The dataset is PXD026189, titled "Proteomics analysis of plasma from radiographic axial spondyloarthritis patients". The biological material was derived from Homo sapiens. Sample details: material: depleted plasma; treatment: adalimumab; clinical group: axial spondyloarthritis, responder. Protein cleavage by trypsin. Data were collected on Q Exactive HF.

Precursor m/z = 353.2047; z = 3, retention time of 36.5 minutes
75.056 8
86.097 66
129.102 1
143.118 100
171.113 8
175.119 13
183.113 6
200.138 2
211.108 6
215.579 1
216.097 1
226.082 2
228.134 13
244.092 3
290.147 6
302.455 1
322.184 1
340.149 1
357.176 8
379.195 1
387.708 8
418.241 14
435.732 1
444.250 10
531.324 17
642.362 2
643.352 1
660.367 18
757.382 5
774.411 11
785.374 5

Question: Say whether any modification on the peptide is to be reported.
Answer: None to report.

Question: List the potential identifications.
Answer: GILNEIKDR, 0.99

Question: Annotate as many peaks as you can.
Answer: 175.119 (y1); 290.147 (y2); 418.241 (y3); 531.324 (y4); 660.367 (y5); 774.411 (y6); 387.708 (y6 2+); 444.250 (y7 2+); 171.113 (b2); 642.362 (y5-H2O); 757.382 (y6-NH3); 379.195 (y6-NH3 2+); 435.732 (y7-NH3 2+); 143.118 (a2); 200.138 (int. LN-CO); 216.097 (int. NE-CO); 226.082 (int. NE-H2O); 228.134 (int. LN); 244.092 (int. NE); 357.176 (int. LNE); 86.097 (L/I immonium)